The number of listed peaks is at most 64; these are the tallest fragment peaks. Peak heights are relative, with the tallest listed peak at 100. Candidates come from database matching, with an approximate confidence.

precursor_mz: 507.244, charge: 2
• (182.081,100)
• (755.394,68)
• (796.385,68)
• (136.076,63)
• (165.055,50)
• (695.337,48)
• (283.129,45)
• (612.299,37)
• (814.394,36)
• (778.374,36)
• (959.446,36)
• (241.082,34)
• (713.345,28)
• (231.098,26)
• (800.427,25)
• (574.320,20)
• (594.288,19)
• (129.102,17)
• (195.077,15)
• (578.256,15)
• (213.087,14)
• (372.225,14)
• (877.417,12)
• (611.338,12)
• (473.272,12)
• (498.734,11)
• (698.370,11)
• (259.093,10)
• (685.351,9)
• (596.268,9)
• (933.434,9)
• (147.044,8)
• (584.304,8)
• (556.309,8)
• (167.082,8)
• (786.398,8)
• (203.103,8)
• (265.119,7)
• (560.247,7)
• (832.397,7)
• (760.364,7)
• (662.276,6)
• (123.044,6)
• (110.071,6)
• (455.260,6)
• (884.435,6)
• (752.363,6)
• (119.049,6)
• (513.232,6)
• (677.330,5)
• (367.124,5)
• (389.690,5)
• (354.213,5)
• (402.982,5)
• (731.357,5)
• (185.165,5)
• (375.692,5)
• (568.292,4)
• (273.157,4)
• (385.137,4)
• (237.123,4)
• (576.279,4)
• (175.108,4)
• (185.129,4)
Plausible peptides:
1) EEGSKVTTY - confident
Calculated mass: 1012.4713 Da | Matched intensity: 49% | Organism: Homo sapiens | Observed mass: 1012.473 Da
Ion assignments: {"182.081": "y1", "755.394": "y7", "136.076": "imm(Y)", "283.129": "y2", "612.299": "b6-H2O", "814.394": "b8-H2O", "241.082": "b2-H2O", "713.345": "b7-H2O", "231.098": "a2", "372.225": "internal GSKV", "611.338": "y5", "498.734": "prec-NH3++", "698.370": "y6", "259.093": "b2", "203.103": "internal TT", "265.119": "y2-H2O", "884.435": "y8", "513.232": "b5-H2O", "731.357": "b7", "273.157": "internal GSK", "385.137": "b4-H2O", "175.108": "internal TT-CO"}

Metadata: Organism of origin: Homo sapiens. The spectra come from peptides that were not subjected to protease digestion. Instrument used: Orbitrap Ascend.